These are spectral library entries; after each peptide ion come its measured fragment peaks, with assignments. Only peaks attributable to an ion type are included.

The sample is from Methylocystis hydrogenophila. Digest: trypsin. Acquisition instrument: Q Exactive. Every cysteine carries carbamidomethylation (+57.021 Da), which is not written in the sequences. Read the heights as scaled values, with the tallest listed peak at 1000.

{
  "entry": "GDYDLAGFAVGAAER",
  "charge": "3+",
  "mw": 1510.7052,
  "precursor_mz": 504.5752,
  "ms2": [[948.489,73,"y10"],[892.381,32,"b9-H2O"],[877.459,151,"y9"],[839.355,78,"b8"],[820.430,69,"y8"],[692.292,117,"b7"],[673.363,307,"y7"],[635.271,29,"b6"],[602.327,508,"y6"],[564.229,67,"b5"],[486.229,77,"y5-NH3"],[451.146,33,"b4"],[446.236,300,"y4"],[392.182,23,"int. YDL"],[375.199,350,"y3"],[358.173,79,"y3-NH3"],[357.179,30,"int. DLAG"],[347.174,55,"int. AGFA"],[304.162,37,"y2"],[300.155,25,"int. DLA"],[287.134,32,"y2-NH3"],[279.097,159,"int. DY"],[276.135,143,"int. AGF"],[229.118,132,"int. DL"],[228.135,28,"int. AVG"],[205.098,83,"int. GF"],[201.124,130,"int. DL-CO"],[201.087,30,"int. AE"],[200.103,38,"int. GAA"],[185.129,97,"int. LA"],[177.101,57,"int. GF-CO"],[175.119,394,"y1"],[173.056,76,"b2"],[171.113,82,"int. AV"],[158.092,29,"y1-NH3"],[157.134,77,"int. LA-CO"],[157.097,34,"int. VG"],[145.061,84,"a2"],[143.118,114,"int. AV-CO"],[136.076,652,"immonium Y"],[129.102,135,"int. VG-CO"],[129.066,69,"int. AG"],[120.081,1000,"immonium F"]]
}
Estimated confidence: confident

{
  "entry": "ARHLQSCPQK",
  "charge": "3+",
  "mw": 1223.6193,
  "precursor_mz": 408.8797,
  "ms2": [[853.403,73,"b7"],[730.315,67,"y6-NH3"],[693.377,35,"b6"],[675.368,26,"b6-H2O"],[619.288,171,"y5"],[606.350,125,"b5"],[532.257,26,"y4"],[478.287,312,"b4"],[450.293,109,"a4"],[427.211,175,"b7^2+"],[418.203,176,"b7-H2O^2+"],[403.206,89,"precursor-NH3^3+"],[372.223,453,"y3"],[365.205,599,"b3"],[355.197,26,"y3-NH3"],[348.177,35,"b3-NH3"],[347.192,165,"b6^2+"],[338.186,118,"b6-H2O^2+"],[303.677,327,"b5^2+"],[275.172,31,"y2"],[258.144,108,"y2-NH3"],[257.161,62,"y2-H2O"],[248.070,83,"int. SC"],[239.647,33,"b4^2+"],[228.145,218,"b2"],[226.118,314,"int. PQ"],[211.119,120,"b2-NH3"],[198.123,60,"int. PQ-CO"],[183.106,165,"b3^2+"],[147.113,404,"y1"],[133.043,194,"immonium C(cam)"],[130.086,449,"y1-NH3"],[129.102,993,"y1-H2O"],[110.072,950,"immonium H"],[101.107,28,"immonium K"],[101.071,373,"immonium Q"],[86.097,1000,"immonium L/I"],[84.081,917,"immonium K-NH3"],[84.045,493,"immonium Q-NH3"],[70.066,932,"immonium P"]]
}
Estimated confidence: confident

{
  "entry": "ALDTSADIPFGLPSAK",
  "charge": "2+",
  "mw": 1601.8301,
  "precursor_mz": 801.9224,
  "ms2": [[1418.712,24,"y14"],[1400.707,224,"y14-H2O"],[1202.648,38,"y12"],[1183.597,61,"b12-H2O"],[1115.611,168,"y11"],[1044.573,219,"y10"],[929.546,181,"y9"],[816.461,1000,"y8"],[798.449,40,"y8-H2O"],[792.917,120,"precursor-H2O^2+"],[769.373,154,"b8-H2O"],[757.392,55,"y15-H2O^2+"],[719.411,71,"y7"],[700.854,97,"y14-H2O^2+"],[674.301,26,"b7"],[656.288,138,"b7-H2O"],[643.344,31,"y13-H2O^2+"],[572.342,113,"y6"],[541.261,55,"b6-H2O"],[515.319,43,"y5"],[470.224,78,"b5-H2O"],[415.233,46,"int. IPFG"],[402.235,931,"y4"],[384.225,82,"y4-H2O"],[305.182,46,"y3"],[302.150,23,"int. PFG"],[287.171,24,"y3-H2O"],[256.129,30,"int. PSA"],[238.120,26,"int. PSA-H2O"],[229.118,67,"int. LD"],[218.150,70,"y2"],[217.082,24,"int. DT"],[201.123,88,"y2-NH3"],[200.140,37,"y2-H2O"],[185.129,169,"b2"],[157.134,410,"a2"],[147.113,78,"y1"],[130.086,30,"y1-NH3"],[129.102,87,"y1-H2O"],[120.081,60,"immonium F"]]
}
Estimated confidence: confident

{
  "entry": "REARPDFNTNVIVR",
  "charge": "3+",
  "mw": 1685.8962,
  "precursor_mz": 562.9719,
  "ms2": [[1174.617,70,"y10"],[962.540,412,"y8"],[855.406,72,"b7-NH3"],[798.445,53,"y7-NH3"],[765.909,144,"y13^2+"],[756.898,255,"b13^2+"],[707.364,363,"b12^2+"],[698.855,25,"b12-NH3^2+"],[650.823,394,"b11^2+"],[642.311,45,"b11-NH3^2+"],[601.290,271,"b10^2+"],[600.382,107,"y5"],[557.298,734,"precursor-NH3^3+"],[556.968,58,"precursor-H2O^3+"],[496.264,99,"b4-NH3"],[493.743,53,"b8^2+"],[486.339,80,"y4"],[387.272,92,"y3"],[363.188,1000,"b6^2+"],[354.675,102,"b6-NH3^2+"],[286.151,44,"b2"],[274.187,270,"y2"],[257.149,84,"b4^2+"],[213.087,47,"int. PD"],[175.119,554,"y1"],[158.093,55,"y1-NH3"],[157.109,24,"y1-H2O"],[120.081,245,"immonium F"]]
}
Estimated confidence: confident

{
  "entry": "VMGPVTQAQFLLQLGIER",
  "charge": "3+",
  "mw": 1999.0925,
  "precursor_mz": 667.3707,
  "ms2": [[1287.737,81,"y11"],[1216.703,85,"y10"],[1172.614,144,"b11"],[1088.644,270,"y9"],[1059.525,304,"b10"],[941.582,324,"y8"],[912.462,395,"b9"],[895.437,59,"b9-NH3"],[894.448,52,"b9-H2O"],[828.494,961,"y7"],[784.400,93,"b8"],[766.391,27,"b8-H2O"],[715.410,865,"y6"],[713.367,146,"b7"],[698.384,194,"y6-NH3"],[697.399,72,"y6-H2O"],[587.352,687,"y5"],[585.307,26,"b6"],[567.300,47,"b6-H2O"],[484.259,160,"b5"],[474.267,1000,"y4"],[456.263,63,"a5"],[429.208,108,"int. TQAQ"],[417.245,117,"y3"],[385.192,57,"b4"],[349.203,72,"y6-H2O^2+"],[304.161,116,"y2"],[288.138,53,"b3"],[287.135,51,"y2-NH3"],[261.160,52,"int. FL"],[254.150,67,"int. GPV"],[242.150,164,"int. LQ"],[233.164,66,"int. FL-CO"],[231.116,127,"b2"],[230.114,61,"int. TQ"],[227.175,64,"int. LL"],[203.121,267,"a2"],[201.123,82,"int. VT"],[200.103,85,"int. QA"],[199.181,70,"int. LL-CO"],[197.129,70,"int. PV"],[175.119,262,"y1"],[173.129,27,"int. VT-CO"],[171.113,31,"int. LG"],[169.133,55,"int. PV-CO"],[155.081,31,"int. GP"],[143.118,53,"int. LG-CO"]]
}
Estimated confidence: confident

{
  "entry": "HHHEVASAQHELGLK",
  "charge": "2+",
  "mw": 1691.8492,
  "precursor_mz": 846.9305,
  "ms2": [[1418.740,763,"y13"],[1400.731,49,"y13-H2O"],[1376.648,29,"b12"],[1281.680,229,"y12"],[1263.554,50,"b11"],[1152.637,137,"y11"],[1134.528,28,"b10"],[1053.568,147,"y10"],[997.458,45,"b9"],[982.532,86,"y9"],[895.505,38,"y8"],[869.406,17,"b8"],[837.927,254,"precursor-H2O^2+"],[824.462,26,"y7"],[778.402,439,"y14^2+"],[773.880,128,"b14^2+"],[769.396,40,"y14-H2O^2+"],[765.374,18,"b14-H2O^2+ iso1"],[764.875,17,"b14-H2O^2+"],[717.337,170,"b13^2+"],[711.330,56,"b6"],[709.873,201,"y13^2+"],[708.331,18,"b13-H2O^2+"],[696.408,79,"y6"],[688.825,70,"b12^2+"],[640.296,74,"b5"],[632.284,112,"b11^2+"],[623.280,22,"b11-H2O^2+"],[612.303,17,"a5"],[567.763,26,"b10^2+"],[559.345,59,"y5"],[541.227,81,"b4"],[503.237,19,"int. HHEV"],[437.213,23,"int. HEVA"],[430.303,117,"y4"],[412.184,63,"b3"],[404.168,21,"int. HHE"],[394.173,208,"b3-H2O"],[386.158,17,"int. HHE-H2O"],[366.178,20,"int. HEV"],[317.218,94,"y3"],[275.125,1000,"b2"],[267.110,36,"int. HE"],[247.130,113,"a2"],[147.113,23,"y1"],[130.087,15,"y1-NH3"],[129.102,30,"y1-H2O"]]
}
Estimated confidence: confident